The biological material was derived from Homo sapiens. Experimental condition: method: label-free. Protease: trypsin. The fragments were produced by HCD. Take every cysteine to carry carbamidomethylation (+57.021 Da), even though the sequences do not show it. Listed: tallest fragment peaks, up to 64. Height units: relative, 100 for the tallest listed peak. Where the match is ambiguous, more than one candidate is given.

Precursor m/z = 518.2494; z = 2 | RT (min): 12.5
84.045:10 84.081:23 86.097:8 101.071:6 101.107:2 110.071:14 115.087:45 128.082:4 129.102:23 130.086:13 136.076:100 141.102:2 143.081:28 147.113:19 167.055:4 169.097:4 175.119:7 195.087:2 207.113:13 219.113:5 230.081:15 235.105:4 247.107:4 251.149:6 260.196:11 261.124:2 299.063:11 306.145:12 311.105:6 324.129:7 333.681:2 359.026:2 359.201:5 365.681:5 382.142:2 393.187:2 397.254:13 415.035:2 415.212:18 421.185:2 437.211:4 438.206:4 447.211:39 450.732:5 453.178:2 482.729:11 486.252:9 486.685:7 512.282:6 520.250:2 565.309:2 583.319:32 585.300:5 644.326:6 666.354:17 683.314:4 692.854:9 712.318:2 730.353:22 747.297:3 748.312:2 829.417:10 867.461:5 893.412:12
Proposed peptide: AAYM(ox)ADHLK (near certain)
Mods: oxidation on M4 | Monoisotopic mass: 1034.4855 Da | Bond coverage: 8 of 8 | Protein match: POZ-, AT hook-, and zinc finger-containing protein 1 (PATZ1, Q9HBE1) | Protein positions: 479-487 | Measured neutral mass: 1034.484 Da
Fragment assignments: y1 = 147.113, y2 = 260.196, y3 = 397.254, y4 = 512.282, y5 = 583.319, y6 = 730.353, y6^2 = 365.681, y7 = 893.412, y7^2 = 447.211, y8^2 = 482.729, b2 = 143.081, b3 = 306.145, b4 = 453.178, y1-H2O = 129.102, y1-NH3 = 130.086, y5-H2O = 565.309, y6-CH4SO = 666.354, y6-CH4SO^2 = 333.681, y7-CH4SO = 829.417, y7-CH4SO^2 = 415.212, y7-H2O^2 = 438.206, y8-CH4SO^2 = 450.732, a2 = 115.087, p-CH4SO^2 = 486.252, internal-AY-CO = 207.113, internal-AY = 235.105, internal-HL = 251.149, internal-YM(ox) = 311.105, internal-ADH = 324.129, internal-AYM(ox) = 382.142, internal-ADHL = 437.211, K-NH3 immonium = 84.081, L/I immonium = 86.097, K immonium = 101.107, H immonium = 110.071, Y immonium = 136.076